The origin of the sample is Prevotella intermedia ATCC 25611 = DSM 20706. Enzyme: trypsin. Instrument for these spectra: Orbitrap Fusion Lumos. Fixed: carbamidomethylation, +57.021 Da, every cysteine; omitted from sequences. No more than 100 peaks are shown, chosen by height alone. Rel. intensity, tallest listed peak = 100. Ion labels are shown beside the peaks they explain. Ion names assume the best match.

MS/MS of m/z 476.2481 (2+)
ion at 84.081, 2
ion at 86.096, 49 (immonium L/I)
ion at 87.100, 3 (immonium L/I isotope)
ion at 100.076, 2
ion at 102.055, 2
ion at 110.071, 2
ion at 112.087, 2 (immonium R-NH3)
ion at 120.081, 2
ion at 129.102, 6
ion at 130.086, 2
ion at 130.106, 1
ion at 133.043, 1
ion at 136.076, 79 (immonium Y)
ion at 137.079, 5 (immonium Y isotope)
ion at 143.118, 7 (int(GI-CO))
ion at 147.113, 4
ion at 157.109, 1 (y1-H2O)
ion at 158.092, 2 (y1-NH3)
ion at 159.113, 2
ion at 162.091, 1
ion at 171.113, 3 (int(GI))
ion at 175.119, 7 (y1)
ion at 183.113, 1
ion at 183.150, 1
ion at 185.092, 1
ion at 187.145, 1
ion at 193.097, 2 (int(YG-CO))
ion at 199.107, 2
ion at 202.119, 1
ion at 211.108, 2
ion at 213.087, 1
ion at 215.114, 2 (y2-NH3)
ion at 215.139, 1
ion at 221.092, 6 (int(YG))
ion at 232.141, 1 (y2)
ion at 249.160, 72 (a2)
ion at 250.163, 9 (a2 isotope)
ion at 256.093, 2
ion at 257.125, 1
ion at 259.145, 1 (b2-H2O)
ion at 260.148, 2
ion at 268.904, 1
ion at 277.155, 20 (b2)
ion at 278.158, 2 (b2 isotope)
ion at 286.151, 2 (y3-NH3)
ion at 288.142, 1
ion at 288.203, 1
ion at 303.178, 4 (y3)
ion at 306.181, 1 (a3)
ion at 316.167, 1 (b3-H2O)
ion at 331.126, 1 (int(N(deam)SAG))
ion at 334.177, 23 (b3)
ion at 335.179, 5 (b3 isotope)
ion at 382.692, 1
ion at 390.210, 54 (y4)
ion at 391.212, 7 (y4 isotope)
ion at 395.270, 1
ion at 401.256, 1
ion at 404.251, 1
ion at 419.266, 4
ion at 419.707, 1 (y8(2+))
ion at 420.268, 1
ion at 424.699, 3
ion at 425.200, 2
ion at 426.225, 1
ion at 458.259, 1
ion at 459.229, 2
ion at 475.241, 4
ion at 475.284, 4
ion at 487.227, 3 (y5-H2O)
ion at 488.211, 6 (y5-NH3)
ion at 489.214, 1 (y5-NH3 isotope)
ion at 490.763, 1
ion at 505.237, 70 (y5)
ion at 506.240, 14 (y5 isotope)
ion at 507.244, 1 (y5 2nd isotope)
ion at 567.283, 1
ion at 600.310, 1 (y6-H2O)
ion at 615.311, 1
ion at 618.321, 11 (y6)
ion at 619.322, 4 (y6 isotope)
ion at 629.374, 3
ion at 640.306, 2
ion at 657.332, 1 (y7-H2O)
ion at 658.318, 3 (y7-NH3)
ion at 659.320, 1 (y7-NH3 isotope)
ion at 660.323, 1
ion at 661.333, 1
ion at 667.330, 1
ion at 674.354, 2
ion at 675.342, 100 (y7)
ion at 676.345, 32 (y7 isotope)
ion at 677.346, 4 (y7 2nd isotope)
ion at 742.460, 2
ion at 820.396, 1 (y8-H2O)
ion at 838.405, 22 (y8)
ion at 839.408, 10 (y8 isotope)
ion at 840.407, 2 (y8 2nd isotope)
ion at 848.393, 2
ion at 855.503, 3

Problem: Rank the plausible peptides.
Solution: LYGIN(deam)SAGR
Estimated confidence: 99%

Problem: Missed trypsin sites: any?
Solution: No site was missed.

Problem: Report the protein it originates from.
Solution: T9SS C-terminal target domain-containing protein (CTM59_08490, A0A2M8TJR0), residues 171 to 179; number of other genes with the same peptide: 13.

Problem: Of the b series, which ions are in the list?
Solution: b2 and b3.